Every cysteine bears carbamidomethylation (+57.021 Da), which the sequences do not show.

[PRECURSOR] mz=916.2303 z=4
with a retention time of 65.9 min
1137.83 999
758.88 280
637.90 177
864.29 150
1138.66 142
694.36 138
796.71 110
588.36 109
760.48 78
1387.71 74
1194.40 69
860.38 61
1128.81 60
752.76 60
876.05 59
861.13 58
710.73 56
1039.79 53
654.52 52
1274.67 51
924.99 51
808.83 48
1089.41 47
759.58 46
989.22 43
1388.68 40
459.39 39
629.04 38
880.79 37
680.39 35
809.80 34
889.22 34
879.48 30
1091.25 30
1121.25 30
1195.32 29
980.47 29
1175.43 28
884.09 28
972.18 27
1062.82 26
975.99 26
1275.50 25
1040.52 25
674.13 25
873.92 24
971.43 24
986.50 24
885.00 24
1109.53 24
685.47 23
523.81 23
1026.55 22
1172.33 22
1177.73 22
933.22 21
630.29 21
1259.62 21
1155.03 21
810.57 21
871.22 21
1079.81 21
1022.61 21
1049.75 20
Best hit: [Gln->pyro-Glu]-QHLGQQGADEEVIPVTQETVVLPIPVRDTPQER [0.90]
Modified residues: cyclisation to pyroglutamate on the N-terminus
Calculated monoisotopic mass: 3660.8748 Da
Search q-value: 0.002
Stretches of unproven order: Q1-V12, P14-T16, E18-T19, V20-D28, T29-R33
Peak annotations: y5 630.29, y20^3 758.88, y21^3 796.71, y16^2 924.99, y17^2 989.22, b19^2 1022.61, y20^2 1137.83, y21^2 1194.40

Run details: Species in the dataset: Mus musculus and Rattus norvegicus. Sample conditions: material: brain membrane fraction; treatment: affinity purification with anti-NRX1A; method: Orbitrap Elite, CID top10. Peptides were produced with trypsin as the protease. Acquired with CID fragmentation. Low-resolution MS/MS; allow 0.5 m/z on fragment masses.